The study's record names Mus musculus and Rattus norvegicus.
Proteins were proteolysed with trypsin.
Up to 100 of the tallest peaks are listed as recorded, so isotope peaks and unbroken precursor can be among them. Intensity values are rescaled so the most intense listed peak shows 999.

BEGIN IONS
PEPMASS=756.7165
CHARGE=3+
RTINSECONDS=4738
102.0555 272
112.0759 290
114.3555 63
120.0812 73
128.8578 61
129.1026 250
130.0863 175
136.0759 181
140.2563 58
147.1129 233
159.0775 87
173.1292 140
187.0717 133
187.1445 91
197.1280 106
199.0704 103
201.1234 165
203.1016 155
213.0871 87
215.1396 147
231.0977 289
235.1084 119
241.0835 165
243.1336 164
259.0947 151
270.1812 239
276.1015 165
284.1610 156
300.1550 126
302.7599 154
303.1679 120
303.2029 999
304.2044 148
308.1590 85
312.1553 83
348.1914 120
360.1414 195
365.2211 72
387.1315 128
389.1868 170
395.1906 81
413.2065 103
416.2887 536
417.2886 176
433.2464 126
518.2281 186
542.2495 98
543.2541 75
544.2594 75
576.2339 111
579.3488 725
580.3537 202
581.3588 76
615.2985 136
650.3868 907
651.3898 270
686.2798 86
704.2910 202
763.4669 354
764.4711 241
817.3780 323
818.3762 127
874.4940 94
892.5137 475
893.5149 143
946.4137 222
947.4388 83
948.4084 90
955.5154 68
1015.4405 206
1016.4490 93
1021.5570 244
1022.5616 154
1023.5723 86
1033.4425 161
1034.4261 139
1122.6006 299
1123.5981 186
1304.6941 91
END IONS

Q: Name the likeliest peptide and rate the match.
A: ADLEM(ox)QIESLTEELAYLK(fo)K (90%)

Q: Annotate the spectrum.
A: 102.0555 -> imm E; 129.1026 -> y1-H2O; 130.0863 -> y1-NH3; 136.0759 -> imm Y; 147.1129 -> y1; 159.0775 -> a2; 173.1292 -> SL-CO internal; 187.0717 -> b2; 187.1445 -> LT-CO internal; 197.1280 -> LT-H2O internal; 201.1234 -> SL internal; 203.1016 -> TE-CO internal; 213.0871 -> TE-H2O internal; 215.1396 -> LT internal; 231.0977 -> TE internal; 235.1084 -> AY internal; 241.0835 -> EE-H2O internal; 243.1336 -> LE internal; 259.0947 -> EE internal; 270.1812 -> LK(fo) internal; 276.1015 -> M(ox)Q internal; 300.1550 -> b3; 303.2029 -> y2; 304.2044 -> y2 isotope; 348.1914 -> LAY internal; 360.1414 -> TEE internal; 389.1868 -> M(ox)QI internal; 416.2887 -> y3; 417.2886 -> y3 isotope; 433.2464 -> YLK(fo) internal; 518.2281 -> LEM(ox)Q internal; 576.2339 -> b5; 579.3488 -> y4; 580.3537 -> y4 isotope; 581.3588 -> y4 2nd isotope; 650.3868 -> y5; 651.3898 -> y5 isotope; 686.2798 -> b6-H2O; 704.2910 -> b6; 763.4669 -> y6; 764.4711 -> y6 isotope; 817.3780 -> b7; 818.3762 -> b7 isotope; 874.4940 -> y7-H2O; 892.5137 -> y7; 893.5149 -> y7 isotope; 946.4137 -> b8; 1015.4405 -> b9-H2O; 1016.4490 -> b9-H2O isotope; 1021.5570 -> y8; 1022.5616 -> y8 isotope; 1023.5723 -> y8 2nd isotope; 1033.4425 -> b9; 1122.6006 -> y9; 1123.5981 -> y9 isotope

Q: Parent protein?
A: Keratin, type I cytoskeletal 10 (Krt10, Q6IFW6, Rattus norvegicus), residues 266 to 284; number of other genes with the same peptide: 1.